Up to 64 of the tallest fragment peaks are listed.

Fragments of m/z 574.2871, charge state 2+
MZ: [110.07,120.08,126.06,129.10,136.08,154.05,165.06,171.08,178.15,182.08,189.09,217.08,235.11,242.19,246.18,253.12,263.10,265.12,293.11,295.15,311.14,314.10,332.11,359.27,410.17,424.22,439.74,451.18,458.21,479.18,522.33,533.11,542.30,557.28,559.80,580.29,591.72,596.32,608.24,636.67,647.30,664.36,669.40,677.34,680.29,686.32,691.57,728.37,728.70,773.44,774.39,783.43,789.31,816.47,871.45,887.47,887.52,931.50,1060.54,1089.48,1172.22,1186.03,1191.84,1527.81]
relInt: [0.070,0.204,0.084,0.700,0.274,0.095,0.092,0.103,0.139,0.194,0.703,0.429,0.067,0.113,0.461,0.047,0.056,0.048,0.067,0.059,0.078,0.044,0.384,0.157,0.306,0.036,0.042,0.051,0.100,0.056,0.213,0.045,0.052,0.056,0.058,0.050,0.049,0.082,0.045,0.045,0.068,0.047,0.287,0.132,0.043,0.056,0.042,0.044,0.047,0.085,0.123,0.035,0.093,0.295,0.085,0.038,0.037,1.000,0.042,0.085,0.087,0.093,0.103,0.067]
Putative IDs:
1. SEDFFYIKV (firm, 99%)
Theoretical neutral mass: 1146.5597 Da | Matched intensity: 62% | Source protein: Leucine zipper putative tumor suppressor 1 (LZTS1, Q9Y250) | Position in protein: 62-70 | Species: Homo sapiens
Assigned peaks: y2 246.18, y3 359.27, y4 522.33, y5 669.40, y6 816.47, y7 931.50, y8 1060.54, b2 217.08, b3 332.11, b4 479.18, b6 789.31, b3-H2O 314.10, b5-H2O 608.24, a2 189.09, a4 451.18, internal DF-CO 235.11, internal IK 242.19, internal DF 263.10, internal FF 295.15, internal FY 311.14, internal DFF 410.17, internal FYI 424.22, internal FFY 458.21, Imm-F 120.08, Imm-Y 136.08

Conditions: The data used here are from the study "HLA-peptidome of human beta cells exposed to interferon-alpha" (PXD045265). Source organism: Homo sapiens. Recorded for this sample: strain: ECN90 beta-cell line; material: pancreatic beta cells; treatment: interferon-alpha; fraction: even HPLC fractions pool. Digestion: none; peptides measured without protease treatment. Data acquired on Q Exactive HF.